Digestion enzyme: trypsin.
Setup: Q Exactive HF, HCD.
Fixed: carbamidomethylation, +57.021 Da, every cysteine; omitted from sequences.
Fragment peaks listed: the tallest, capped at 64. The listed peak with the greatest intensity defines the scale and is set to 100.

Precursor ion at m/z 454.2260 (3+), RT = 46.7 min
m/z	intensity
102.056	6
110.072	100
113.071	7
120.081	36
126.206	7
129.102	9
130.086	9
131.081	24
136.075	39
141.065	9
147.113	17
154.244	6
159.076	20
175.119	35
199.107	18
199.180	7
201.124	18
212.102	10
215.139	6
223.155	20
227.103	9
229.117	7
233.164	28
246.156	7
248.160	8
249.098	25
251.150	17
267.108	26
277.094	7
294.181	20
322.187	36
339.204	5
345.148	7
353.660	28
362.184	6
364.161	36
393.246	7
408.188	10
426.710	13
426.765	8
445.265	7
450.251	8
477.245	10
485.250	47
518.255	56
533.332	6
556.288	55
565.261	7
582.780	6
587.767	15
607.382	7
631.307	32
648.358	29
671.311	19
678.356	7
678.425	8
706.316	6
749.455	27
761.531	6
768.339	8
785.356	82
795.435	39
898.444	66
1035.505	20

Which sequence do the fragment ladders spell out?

With m/z 454.2260 and charge 3+, the precursor has a neutral mass of 1359.656 Da.

y fragments, read from the C-terminus, starting with one water and one proton (19.018):
y1 175.119: +156.101 = R
y2 322.187: +147.068 = F
y3 485.250: +163.063 = Y
y4 556.288: +71.038 = A
y5 671.311: +115.023 = D
y6 785.356: +114.045 = N
y7 898.444: +113.088 = L/I
y8 1035.505: +137.061 = H
From: last y ion; to: whole peptide (MH+); difference: 325.16 = an unassigned stretch

These steps get as far as {325.16}HLNDAYFR, leaving the gaps open. Read L as L or I.

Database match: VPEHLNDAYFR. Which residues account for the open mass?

Gap 325.16 -> VPE (325.164)
Its calculated mass is 1359.657 Da, and the precursor gives 1359.656.

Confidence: 0.99
Fragment matches: 175.119 (y1) | 322.187 (y2) | 485.250 (y3) | 556.288 (y4) | 671.311 (y5) | 785.356 (y6) | 898.444 (y7) | 1035.505 (y8) | 518.255 (y8(2+)) | 582.780 (y9(2+)) | 631.307 (y10(2+)) | 768.339 (y6-17) | 199.107 (int(PE-28)) | 223.155 (int(HL-28)) | 227.103 (int(PE)) | 249.098 (int(EH-18)) | 251.150 (int(HL)) | 267.108 (int(EH)) | 364.161 (int(PEH)) | 477.245 (int(PEHL)) | 706.316 (int(PEHLND)) | 102.056 (immonium E) | 110.072 (immonium H) | 120.081 (immonium F) | 136.075 (immonium Y)